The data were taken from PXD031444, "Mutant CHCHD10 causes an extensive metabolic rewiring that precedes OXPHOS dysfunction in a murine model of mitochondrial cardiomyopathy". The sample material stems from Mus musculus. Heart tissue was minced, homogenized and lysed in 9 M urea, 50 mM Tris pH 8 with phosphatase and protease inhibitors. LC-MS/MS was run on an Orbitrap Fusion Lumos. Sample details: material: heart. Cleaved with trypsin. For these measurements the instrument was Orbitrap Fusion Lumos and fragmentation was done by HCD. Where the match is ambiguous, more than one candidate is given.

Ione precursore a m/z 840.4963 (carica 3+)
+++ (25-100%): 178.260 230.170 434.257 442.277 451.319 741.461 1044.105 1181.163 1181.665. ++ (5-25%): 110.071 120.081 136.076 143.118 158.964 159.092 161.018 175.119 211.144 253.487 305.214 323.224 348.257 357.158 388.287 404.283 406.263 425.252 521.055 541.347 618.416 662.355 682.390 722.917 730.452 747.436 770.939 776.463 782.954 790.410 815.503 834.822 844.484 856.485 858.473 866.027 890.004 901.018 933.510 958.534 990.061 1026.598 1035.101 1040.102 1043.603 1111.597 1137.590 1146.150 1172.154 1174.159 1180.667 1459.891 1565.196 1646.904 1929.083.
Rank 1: (tmtpro)-EPMQTGIK(tmtpro)AVDSLVPIGR, probability 60%; alternatively (tmtpro)-EPMQTGLK(tmtpro)AVDSLVPIGR, probability 30%
Observed mass: 2518.467 Da
Matched peaks (top candidate):
m/z 175.119: y1+
m/z 305.214: cleaved tag
m/z 357.158: int PMQ
m/z 406.263: a1+
m/z 425.252: y4-NH3+
m/z 434.257: b1+
m/z 442.277: y4+
m/z 541.347: y5+
m/z 662.355: b3+
m/z 741.461: y7+
m/z 747.436: b8++
m/z 782.954: b9++
m/z 790.410: b4+
m/z 856.485: y8+
m/z 890.004: b11++
m/z 933.510: b12++
m/z 990.061: b13++
m/z 1026.598: y10+
m/z 1035.101: y17-NH3++
m/z 1043.603: y17++
m/z 1044.105: y17++ isotope